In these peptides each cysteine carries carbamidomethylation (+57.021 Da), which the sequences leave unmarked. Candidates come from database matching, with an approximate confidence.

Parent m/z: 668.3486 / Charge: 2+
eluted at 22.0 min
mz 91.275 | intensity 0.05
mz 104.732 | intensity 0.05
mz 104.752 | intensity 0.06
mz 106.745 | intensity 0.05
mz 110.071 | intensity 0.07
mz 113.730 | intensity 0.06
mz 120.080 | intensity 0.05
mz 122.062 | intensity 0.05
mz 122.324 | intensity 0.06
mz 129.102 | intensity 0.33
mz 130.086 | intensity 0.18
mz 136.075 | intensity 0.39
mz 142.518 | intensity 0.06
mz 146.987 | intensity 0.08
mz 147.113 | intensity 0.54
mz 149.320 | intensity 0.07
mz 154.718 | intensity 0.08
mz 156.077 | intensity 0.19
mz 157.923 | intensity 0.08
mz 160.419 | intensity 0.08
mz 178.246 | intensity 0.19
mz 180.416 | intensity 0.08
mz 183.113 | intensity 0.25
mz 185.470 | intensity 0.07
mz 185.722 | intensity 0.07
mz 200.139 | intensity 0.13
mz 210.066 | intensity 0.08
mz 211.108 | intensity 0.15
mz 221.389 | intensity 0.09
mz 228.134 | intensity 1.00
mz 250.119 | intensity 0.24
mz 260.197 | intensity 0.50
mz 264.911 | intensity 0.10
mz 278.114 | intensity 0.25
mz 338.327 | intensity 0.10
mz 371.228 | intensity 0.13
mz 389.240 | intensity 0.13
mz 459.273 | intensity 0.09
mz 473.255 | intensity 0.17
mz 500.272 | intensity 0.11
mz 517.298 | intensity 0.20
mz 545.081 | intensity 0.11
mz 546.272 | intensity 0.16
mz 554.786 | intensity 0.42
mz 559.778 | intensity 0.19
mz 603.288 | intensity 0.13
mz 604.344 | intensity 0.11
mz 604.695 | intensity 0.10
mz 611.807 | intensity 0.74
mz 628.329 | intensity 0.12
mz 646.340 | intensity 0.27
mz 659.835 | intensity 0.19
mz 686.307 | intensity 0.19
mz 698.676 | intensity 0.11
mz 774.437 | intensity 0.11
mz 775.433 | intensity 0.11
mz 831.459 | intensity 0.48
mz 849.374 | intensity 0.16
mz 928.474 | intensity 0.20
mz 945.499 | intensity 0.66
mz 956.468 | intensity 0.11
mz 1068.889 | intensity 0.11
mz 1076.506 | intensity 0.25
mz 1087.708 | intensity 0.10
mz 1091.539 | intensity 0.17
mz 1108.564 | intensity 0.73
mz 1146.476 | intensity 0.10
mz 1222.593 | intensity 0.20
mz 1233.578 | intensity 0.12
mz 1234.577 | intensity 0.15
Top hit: INYNGKEQEIK
Match confidence: high, 99%
PTMs: none
Theoretical neutral mass: 1334.6830 Da
Error: -0.3 ppm
Bonds covered: 10 of 10
Observed mass: 1334.683 Da
Explained peaks: 147.113 y1; 260.197 y2; 389.240 y3; 517.298 y4; 646.340 y5; 774.437 y6; 831.459 y7; 945.499 y8; 473.255 y8^2; 1108.564 y9; 554.786 y9^2; 611.807 y10^2; 228.134 b2; 1076.506 b9; 129.102 y1-18; 130.086 y1-17; 371.228 y3-18; 500.272 y4-17; 628.329 y5-18; 928.474 y8-17; 1091.539 y9-17; 546.272 y9-17^2; 603.288 y10-17^2; 211.108 b2-17; 200.139 a2; 659.835 p-17^2; 250.119 internal NY-28; 278.114 internal NY; 136.075 Imm-Y

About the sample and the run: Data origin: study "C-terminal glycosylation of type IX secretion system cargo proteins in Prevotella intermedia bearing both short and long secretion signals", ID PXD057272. The sample analysed here came from Prevotella intermedia ATCC 25611 = DSM 20706. Experimental condition: strain: ATCC 25611; medium: brain-heart infusion and tryptic soy broth with hemin, vitamin K and cysteine; time: 24 h growth. The proteins underwent trypsin digestion. Instrument | Orbitrap Fusion Lumos.